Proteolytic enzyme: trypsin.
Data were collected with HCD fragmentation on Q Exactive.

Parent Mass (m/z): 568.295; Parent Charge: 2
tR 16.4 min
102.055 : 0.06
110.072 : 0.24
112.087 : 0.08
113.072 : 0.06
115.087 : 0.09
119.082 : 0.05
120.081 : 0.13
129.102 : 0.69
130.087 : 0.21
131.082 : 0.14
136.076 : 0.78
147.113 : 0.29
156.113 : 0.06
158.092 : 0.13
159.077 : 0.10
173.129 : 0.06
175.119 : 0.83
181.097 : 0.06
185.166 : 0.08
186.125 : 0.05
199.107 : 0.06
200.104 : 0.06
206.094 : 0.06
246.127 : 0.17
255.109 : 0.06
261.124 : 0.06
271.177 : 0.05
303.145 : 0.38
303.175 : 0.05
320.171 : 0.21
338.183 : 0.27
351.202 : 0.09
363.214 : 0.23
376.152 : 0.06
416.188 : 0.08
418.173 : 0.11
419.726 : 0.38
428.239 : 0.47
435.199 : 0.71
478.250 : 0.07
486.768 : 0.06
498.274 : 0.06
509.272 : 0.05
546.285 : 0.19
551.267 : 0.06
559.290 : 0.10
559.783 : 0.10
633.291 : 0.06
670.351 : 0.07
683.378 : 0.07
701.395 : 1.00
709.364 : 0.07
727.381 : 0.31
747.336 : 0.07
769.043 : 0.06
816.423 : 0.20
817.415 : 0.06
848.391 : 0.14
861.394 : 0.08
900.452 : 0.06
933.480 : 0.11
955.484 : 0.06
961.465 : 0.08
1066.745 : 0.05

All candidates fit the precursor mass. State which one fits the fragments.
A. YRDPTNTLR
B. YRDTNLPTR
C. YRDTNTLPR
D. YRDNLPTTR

YRDPTNTLR, listed as A. The matched b and y ions number 11 for A, 8 for B, 8 for C and 8 for D.

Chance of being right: 0.99
Ions assigned: 701.395 -> y6, 175.119 -> y1, 136.076 -> immonium Y, 435.199 -> b3, 303.145 -> b2-NH3, 320.171 -> b2, 816.423 -> y7, 848.391 -> b7, 158.092 -> y1-NH3, 418.173 -> b3-NH3, 933.480 -> a8, 559.290 -> prec-H2O++, 559.783 -> prec-NH3++, 351.202 -> y6++, 416.188 -> b7-NH3++, 112.087 -> immonium R-NH3, 961.465 -> b8, 683.378 -> y6-H2O, 747.336 -> b6, 478.250 -> y8-NH3++, 955.484 -> y8-NH3, 199.107 -> internal-PT, 486.768 -> y8++, 633.291 -> b5, 181.097 -> internal-PT-H2O, 271.177 -> y2-NH3